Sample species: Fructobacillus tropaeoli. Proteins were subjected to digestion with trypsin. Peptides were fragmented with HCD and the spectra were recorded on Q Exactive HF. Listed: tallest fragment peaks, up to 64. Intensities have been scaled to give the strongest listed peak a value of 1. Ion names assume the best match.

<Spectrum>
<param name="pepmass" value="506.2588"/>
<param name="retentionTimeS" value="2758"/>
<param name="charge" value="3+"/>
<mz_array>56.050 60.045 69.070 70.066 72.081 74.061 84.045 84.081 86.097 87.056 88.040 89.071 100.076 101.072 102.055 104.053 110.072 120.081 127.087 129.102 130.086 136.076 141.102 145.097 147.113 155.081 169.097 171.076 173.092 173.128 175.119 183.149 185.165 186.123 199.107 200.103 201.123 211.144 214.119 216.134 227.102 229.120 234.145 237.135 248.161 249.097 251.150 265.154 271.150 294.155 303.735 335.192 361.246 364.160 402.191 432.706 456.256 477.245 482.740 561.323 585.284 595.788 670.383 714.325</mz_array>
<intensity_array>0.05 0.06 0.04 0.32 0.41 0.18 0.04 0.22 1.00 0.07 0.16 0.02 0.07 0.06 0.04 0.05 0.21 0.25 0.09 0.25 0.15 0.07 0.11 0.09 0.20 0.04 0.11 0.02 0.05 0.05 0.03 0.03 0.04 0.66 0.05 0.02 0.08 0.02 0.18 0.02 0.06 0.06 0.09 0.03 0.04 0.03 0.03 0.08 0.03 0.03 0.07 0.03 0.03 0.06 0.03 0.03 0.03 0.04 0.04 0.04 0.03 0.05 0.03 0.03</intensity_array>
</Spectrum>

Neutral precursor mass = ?
Result 1515.755 Da; calc: (m/z − 1.00728) × 3.

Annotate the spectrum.
imm. S	60.045
imm. P	70.066
imm. V	72.081
y1²⁺	74.061
imm. E-H2O	84.045
imm. K-NH3	84.081
imm. L/I	86.097
a1	87.056
imm. E	102.055
imm. H	110.072
y1-H2O	129.102
y1-NH3	130.086
imm. Y	136.076
y1	147.113
internal-IP-CO	183.149
a2	186.123
internal-PE-CO	199.107
internal-IP	211.144
b2	214.119
y2-H2O	216.134
internal-PE	227.102
y2	234.145
internal-HL	251.150
y3	335.192
internal-PEH	364.160
internal-IPEH	477.245
y8²⁺	482.740
y5	585.284
y10²⁺	595.788
y6	714.325

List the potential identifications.
NVIPEHLESYTSK
Confidence in the match: 99%

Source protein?
UDP-N-acetylglucosamine 1-carboxyvinyltransferase (murA, A0A3F3H0B8), residues 256 to 268.

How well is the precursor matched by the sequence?
theoretical_mz=506.2596; error=-1.5 ppm.